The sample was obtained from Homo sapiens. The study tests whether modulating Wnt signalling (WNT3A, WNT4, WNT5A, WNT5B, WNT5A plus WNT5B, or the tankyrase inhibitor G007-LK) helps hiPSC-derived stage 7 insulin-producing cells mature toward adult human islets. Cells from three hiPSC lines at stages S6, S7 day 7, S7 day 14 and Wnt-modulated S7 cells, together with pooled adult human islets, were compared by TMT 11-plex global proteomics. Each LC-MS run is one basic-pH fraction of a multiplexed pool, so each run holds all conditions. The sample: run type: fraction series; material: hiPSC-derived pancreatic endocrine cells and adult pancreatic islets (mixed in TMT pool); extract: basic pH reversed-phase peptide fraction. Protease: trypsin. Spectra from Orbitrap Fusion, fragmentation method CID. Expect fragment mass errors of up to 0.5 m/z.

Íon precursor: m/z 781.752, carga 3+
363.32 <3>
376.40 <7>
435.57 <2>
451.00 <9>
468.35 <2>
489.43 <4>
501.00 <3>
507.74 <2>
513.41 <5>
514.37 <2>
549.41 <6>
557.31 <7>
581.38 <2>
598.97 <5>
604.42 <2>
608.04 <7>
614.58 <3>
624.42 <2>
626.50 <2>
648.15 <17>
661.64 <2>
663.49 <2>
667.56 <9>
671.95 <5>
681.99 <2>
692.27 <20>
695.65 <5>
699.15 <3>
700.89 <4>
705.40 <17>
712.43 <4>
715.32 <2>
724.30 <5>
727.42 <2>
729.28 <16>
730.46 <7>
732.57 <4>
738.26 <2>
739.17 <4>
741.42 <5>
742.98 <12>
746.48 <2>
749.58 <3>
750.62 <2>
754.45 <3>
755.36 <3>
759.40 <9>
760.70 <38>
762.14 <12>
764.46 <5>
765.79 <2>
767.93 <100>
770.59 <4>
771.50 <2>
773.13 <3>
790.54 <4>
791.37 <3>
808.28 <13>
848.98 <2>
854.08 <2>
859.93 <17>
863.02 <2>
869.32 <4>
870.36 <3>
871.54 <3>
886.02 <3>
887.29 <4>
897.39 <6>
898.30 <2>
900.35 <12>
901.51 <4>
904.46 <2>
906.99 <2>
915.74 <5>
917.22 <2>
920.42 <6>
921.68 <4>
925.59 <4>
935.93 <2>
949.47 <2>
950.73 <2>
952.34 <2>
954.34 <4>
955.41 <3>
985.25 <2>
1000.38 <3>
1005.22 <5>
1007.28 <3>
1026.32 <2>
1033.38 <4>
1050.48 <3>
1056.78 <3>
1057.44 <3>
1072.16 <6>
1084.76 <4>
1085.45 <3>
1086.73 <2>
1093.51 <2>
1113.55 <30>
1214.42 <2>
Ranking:
* [TMT6plex]-ITGLDPAGPM[Oxidation]FEGADIHK[TMT6plex] (0.90)
Modifications: a TMT 6/10/11-plex tag on the N-terminus, oxidation on M10 and a TMT 6/10/11-plex tag on K18 | Molecular formula: C99[13C]8H169N23[15N]2O31S | Intensity explained: 11% | Cleavages seen: 5 of 17 | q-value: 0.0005 | From protein: Endothelial lipase (LIPG, Q9Y5X9) | Location: 189-206 | Protein's organism: Homo sapiens | Precursor neutral mass: 2342.234 Da | Order not fixed by the main ion series: T2-D5, G8-A14, D15-K18
What each peak is: 667.56: y17+++, 729.28: b5, 730.46: b5 13C, 741.42: y4, 759.40: y12++, 808.28: b6-H2O or y13++, 897.39: b7, 898.30: b7 13C